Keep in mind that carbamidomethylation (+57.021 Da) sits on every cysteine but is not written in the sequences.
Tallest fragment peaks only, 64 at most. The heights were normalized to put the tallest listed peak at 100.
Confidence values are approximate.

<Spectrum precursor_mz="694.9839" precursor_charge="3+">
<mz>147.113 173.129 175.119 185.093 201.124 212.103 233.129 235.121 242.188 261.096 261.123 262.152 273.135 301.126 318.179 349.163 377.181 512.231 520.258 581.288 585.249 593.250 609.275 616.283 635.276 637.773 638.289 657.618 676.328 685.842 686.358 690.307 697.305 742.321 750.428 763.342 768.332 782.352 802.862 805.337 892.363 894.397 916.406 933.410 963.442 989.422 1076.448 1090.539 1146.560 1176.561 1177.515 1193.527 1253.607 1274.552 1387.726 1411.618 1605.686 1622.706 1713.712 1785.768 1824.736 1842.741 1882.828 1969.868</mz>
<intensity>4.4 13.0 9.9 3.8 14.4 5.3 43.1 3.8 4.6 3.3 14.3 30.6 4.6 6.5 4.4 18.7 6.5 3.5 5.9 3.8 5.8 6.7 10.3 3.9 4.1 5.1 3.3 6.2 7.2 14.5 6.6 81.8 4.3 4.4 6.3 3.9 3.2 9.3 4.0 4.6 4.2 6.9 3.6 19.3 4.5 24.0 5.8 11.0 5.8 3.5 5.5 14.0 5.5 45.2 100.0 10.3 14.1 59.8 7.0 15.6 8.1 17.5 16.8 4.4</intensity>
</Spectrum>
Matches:
  LSPYPNHPTSPSDPTDDSR (99%)
Molecular formula: C88H131N25O34
Mass error: +0.4 ppm
Share of listed intensity explained: 63%
Bond coverage: 17 of 18
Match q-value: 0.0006
Protein match: Kynurenine formamidase (SMACR_06785, A0A8S8ZPL0)
Location: 169-187
Protein's organism: Sordaria macrospora
Neutral mass: 2081.930 Da
Residues whose order the peaks leave open: T15-D16
Annotated peaks:
173.129 → a2
175.119 → y1
185.093 → int(SP)
201.124 → b2
212.103 → int(PN)
233.129 → int(PY-CO)
235.121 → int(HP)
261.123 → int(PY)
262.152 → y2
349.163 → int(PNH)
377.181 → y3
585.249 → int(PTSPSD)
593.250 → y5
609.275 → int(PYPNH)
637.773 → y12++
690.307 → y6
697.305 → y13-H2O++
763.342 → y14++
802.862 → y15-H2O++
805.337 → y7
892.363 → y8
933.410 → y17-NH3++
989.422 → y9
1076.448 → y10
1177.515 → y11
1274.552 → y12
1411.618 → y13
1605.686 → y15-NH3
1622.706 → y15
1785.768 → y16
1882.828 → y17
1969.868 → y18

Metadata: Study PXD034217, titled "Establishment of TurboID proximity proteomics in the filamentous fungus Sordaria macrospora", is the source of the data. Derived from Sordaria macrospora. Proteins were cut into peptides with trypsin. Mass spectrometer: Q Exactive HF. Multiply charged fragments may be listed at their singly charged m/z, since the data were charge-deconvoluted.